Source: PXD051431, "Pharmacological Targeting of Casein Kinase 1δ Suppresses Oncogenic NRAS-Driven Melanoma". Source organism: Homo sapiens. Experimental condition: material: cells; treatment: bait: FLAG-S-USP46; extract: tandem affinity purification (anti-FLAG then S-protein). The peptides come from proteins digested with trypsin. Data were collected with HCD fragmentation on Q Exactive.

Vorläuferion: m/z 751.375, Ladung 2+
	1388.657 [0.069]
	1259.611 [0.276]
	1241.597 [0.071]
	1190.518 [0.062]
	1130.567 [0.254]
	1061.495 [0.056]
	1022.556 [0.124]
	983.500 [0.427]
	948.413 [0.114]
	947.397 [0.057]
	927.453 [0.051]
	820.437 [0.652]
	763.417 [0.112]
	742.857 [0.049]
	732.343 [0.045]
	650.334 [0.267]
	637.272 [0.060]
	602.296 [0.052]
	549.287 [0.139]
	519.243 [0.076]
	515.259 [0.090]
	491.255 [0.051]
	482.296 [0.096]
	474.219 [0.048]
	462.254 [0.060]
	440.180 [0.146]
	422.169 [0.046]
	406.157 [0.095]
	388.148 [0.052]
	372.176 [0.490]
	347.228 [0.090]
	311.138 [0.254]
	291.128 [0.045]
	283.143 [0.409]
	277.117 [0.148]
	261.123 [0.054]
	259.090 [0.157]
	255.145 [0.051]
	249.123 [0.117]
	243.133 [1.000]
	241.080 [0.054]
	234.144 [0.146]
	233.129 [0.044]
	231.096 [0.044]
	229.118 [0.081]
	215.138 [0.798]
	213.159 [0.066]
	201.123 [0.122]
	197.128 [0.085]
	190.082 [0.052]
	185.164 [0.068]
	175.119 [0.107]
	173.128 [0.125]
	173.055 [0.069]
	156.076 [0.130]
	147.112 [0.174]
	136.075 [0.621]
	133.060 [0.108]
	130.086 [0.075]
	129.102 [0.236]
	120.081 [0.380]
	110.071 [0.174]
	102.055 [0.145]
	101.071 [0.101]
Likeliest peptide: IEEFYGLTSDISK [very high, 99%]
Modifications: none | Calculated monoisotopic mass: 1500.7348 Da | Intensity explained: 80% | Cleavages seen: 12 of 12 | Measured neutral mass: 1500.735 Da | Order not fixed by the main ion series: none
Fragment annotation: immonium E = 102.055, immonium F = 120.081, y1-H2O = 129.102, y1-NH3 = 130.086, immonium Y = 136.075, y1 = 147.112, IS-CO internal = 173.128, IS internal = 201.123, a2 = 215.138, DI internal = 229.118, EE-CO internal = 231.096, y2 = 234.144, EE-H2O internal = 241.080, b2 = 243.133, EF-CO internal = 249.123, EE internal = 259.090, EF internal = 277.117, FY-CO internal = 283.143, FY internal = 311.138, y3 = 347.228, b3 = 372.176, EEF-H2O internal = 388.148, EEF internal = 406.157, EFY-H2O internal = 422.169, EFY internal = 440.180, y4 = 462.254, b4 = 519.243, y5 = 549.287, y6 = 650.334, precursor-NH3^2 = 742.857, y7 = 763.417, y8 = 820.437, y9 = 983.500, y10 = 1130.567, y11-H2O = 1241.597, y11 = 1259.611, y12 = 1388.657